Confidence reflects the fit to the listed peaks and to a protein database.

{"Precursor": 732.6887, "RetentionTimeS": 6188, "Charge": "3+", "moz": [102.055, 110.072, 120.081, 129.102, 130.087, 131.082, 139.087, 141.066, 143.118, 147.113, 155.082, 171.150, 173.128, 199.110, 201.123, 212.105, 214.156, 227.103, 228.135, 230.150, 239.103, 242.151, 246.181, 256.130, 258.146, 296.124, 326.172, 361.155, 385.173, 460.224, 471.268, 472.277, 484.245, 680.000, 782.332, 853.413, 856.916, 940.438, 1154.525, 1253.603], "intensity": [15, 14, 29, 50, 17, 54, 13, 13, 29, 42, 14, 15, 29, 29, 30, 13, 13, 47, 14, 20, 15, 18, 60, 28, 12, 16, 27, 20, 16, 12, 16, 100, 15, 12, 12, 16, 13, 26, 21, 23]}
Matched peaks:
472.277,y4
246.181,y2
131.082,a1
129.102,y1-H2O
227.103,internal-PE
147.113,y1
201.123,internal-VT
173.128,internal-VT-CO
199.110,internal-PE-CO
256.130,b2
326.172,internal-PEV
940.438,y8
1253.603,y11
1154.525,y10
361.155,internal-VTC[Carbamidomethyl]
130.087,y1-NH3
385.173,b3
853.413,y7
484.245,b4
102.055,immonium E
110.072,immonium H
228.135,a2
856.916,y15²⁺
460.224,internal-VTC[Carbamidomethyl]V
680.000,y18³⁺
Sequences that fit:
* [Carbamidomethyl]-TPEVTC[Carbamidomethyl]VVVDVSHEDPEVK [0.75]
* another sequence or form [0.25]

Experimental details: Sample: Homo sapiens. Recorded for this sample: material: skin stratum corneum (tape strip); clinical group: normal skin. The peptides come from proteins digested with trypsin. The instrument in this experiment was Q Exactive; ions were fragmented by HCD.